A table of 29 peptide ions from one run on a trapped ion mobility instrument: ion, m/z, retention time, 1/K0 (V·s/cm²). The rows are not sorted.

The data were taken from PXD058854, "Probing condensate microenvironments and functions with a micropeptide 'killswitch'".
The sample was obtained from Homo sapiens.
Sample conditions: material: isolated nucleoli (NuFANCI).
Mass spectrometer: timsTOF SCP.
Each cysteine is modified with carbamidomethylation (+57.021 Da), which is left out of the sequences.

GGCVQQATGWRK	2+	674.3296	15.1	0.945
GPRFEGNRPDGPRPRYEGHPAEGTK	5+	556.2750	13.9	0.837
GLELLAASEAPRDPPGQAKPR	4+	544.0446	31.3	0.881
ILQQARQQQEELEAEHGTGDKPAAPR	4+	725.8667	20.3	0.941
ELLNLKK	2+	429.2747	21.6	0.770
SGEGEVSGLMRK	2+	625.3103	19.8	0.923
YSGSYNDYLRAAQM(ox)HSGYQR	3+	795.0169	30.4	1.001
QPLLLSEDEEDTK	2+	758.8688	30.3	1.025
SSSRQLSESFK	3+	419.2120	15.7	0.744
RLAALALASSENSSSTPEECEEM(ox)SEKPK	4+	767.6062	30.3	0.991
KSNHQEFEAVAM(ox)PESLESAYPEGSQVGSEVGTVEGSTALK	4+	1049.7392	43.5	0.982
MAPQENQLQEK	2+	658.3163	15.3	0.935
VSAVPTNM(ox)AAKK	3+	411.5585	16.2	0.722
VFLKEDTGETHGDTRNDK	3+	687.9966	14.0	0.895
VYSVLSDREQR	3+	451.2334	19.6	0.730
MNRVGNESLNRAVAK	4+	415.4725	15.5	0.723
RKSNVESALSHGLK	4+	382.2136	16.5	0.695
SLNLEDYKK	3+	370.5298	20.9	0.667
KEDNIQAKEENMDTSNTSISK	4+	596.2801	16.5	0.849
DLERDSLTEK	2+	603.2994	16.6	0.913
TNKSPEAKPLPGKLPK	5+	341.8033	15.7	0.695
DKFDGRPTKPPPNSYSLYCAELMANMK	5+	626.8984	39.8	0.928
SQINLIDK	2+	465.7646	25.1	0.797
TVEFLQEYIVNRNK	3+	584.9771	40.3	0.858
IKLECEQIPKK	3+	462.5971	18.7	0.744
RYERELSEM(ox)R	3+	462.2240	15.1	0.751
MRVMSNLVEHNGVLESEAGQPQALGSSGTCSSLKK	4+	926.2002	34.3	1.092
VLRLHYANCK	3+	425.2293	16.5	0.785
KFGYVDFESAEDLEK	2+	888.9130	38.6	1.097